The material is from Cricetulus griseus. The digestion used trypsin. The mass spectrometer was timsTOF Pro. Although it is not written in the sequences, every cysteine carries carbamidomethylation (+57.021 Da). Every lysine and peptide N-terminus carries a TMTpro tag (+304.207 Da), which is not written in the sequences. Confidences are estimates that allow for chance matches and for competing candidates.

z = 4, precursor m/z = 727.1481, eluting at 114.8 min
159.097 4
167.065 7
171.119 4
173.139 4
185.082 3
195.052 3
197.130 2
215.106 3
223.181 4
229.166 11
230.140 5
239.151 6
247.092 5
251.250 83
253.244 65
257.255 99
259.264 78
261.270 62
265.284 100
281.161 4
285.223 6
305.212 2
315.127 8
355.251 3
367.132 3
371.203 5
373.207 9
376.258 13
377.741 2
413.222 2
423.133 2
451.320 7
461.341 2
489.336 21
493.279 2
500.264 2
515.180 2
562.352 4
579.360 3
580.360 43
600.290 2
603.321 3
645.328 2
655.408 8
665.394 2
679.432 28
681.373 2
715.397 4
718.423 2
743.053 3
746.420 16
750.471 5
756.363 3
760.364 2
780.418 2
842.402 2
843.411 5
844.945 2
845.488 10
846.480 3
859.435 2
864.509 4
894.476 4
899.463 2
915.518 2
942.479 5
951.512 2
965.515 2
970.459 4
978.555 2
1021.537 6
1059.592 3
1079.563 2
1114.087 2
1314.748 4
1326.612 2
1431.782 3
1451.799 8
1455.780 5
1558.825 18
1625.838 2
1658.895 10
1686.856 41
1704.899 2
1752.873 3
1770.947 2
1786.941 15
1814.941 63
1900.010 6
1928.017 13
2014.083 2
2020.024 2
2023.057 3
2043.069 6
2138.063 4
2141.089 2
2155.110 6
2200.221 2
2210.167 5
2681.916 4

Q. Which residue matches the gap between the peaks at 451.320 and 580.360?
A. Subtraction gives 129.040, which matches the residue mass of glutamate (E) (129.043).

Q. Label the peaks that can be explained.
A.
y1 +K	451.320
y2 +E	580.360
y3 +V	679.432
y4 +A	750.471
y5 +N	864.509
y6 +N	978.555
b1 +A	376.258
b2 +L	489.336
b4 +PC	746.420
b5 +V	845.488
b7 +VD	1059.592
b9 +VR	1314.748
b10++ +D	715.397
b11 +E	1558.825
b12 +Q	1686.856
b13 +Q	1814.941
b14 +I	1928.017
b15++ +N	1021.537
b17++ +NA	1114.087
y2-H2O	562.352
y15-H2O	2043.069
b13-NH3++	899.463
b16-H2O	2138.063
a2	461.341
a4	718.423
a12	1658.895
a13	1786.941
internal-DVR	371.203
intact tag	305.212

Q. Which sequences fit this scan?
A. ALPCVVDVRDEQQINNAVEK
Confidence: confident

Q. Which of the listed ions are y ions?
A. y1, y2, y3, y4, y5 and y6.

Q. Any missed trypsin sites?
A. The missed-cleavage count is 1, with no cut after R9.

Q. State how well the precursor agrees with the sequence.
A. That is an error of +0.3 ppm, since the calculated m/z is 727.1479.

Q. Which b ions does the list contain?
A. b1, b2, b4, b5, b7, b9, b10, b11, b12, b13, b14, b15 and b17.